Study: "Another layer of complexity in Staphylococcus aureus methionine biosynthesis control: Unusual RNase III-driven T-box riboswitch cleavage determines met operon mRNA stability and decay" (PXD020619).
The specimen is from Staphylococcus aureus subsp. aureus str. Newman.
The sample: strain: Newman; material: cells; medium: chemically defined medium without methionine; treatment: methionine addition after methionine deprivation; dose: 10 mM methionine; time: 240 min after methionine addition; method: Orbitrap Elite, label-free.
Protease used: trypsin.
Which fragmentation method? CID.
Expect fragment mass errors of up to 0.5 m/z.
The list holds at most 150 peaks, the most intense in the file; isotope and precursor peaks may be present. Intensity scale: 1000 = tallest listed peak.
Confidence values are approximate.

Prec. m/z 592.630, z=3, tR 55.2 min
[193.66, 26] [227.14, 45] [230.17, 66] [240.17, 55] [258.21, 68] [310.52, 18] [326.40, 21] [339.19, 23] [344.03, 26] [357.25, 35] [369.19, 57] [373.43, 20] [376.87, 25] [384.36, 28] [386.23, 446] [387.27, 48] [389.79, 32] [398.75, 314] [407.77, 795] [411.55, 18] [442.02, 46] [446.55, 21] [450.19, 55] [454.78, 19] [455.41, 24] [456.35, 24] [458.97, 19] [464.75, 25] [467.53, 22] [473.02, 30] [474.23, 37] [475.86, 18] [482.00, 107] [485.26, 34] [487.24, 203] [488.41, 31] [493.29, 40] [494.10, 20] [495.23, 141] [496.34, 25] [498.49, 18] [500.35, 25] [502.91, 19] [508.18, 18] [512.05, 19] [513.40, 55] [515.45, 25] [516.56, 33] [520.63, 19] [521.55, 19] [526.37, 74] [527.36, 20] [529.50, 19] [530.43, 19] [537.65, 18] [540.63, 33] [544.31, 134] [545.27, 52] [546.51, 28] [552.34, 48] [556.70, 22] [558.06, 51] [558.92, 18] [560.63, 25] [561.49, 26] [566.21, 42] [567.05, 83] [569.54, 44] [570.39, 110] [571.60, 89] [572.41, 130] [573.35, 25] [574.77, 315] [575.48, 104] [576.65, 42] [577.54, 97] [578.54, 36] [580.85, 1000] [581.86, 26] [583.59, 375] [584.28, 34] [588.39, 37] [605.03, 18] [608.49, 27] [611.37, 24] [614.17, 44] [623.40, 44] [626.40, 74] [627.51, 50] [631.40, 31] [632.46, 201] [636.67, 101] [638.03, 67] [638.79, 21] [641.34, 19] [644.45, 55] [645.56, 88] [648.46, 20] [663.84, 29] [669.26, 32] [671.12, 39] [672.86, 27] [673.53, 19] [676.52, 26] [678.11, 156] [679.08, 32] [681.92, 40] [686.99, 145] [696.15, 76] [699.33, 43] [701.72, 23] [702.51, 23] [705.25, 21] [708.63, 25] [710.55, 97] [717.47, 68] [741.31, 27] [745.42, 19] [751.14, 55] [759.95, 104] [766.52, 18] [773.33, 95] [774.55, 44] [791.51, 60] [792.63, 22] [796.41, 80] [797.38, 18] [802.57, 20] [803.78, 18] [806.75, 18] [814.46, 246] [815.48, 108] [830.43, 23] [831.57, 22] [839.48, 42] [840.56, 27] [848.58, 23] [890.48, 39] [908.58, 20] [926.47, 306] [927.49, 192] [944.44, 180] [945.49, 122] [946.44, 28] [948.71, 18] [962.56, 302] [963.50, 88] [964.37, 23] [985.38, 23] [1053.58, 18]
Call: EKVGVMFGNPETTPGGR - 0.99
Molecular formula: C76H122N22O25S
Theoretical neutral mass: 1774.8672 Da
Source protein: Protein RecA (recA, A6QGI4)
Position in protein: 196-212
Organism: Staphylococcus aureus
Residues whose order the peaks leave open: E1-K2, G4-V5, P14-R17
Peak labels: 258.21: b2, 357.25: b3, 386.23: y4, 387.27: y4 13C, 398.75: y8-H2O++, 407.77: y8++, 482.00: b9++, 487.24: y5, 488.41: y5 13C, 495.23: b5-H2O, 513.40: b5, 567.05: y11++, 570.39: y6-H2O, 588.39: y6, 632.46: y12++, 644.45: b6, 645.56: b12++, 686.99: b13-H2O++, 710.55: y14++, 717.47: y7, 759.95: y15++, 773.33: b7-H2O or b15++, 791.51: b7, 792.63: b7 13C, 796.41: y8-H2O, 797.38: y8-H2O 13C, 814.46: y8, 815.48: y8 13C, 848.58: b8, 944.44: b9-H2O, 945.49: b9-H2O 13C, 962.56: b9, 963.50: b9 13C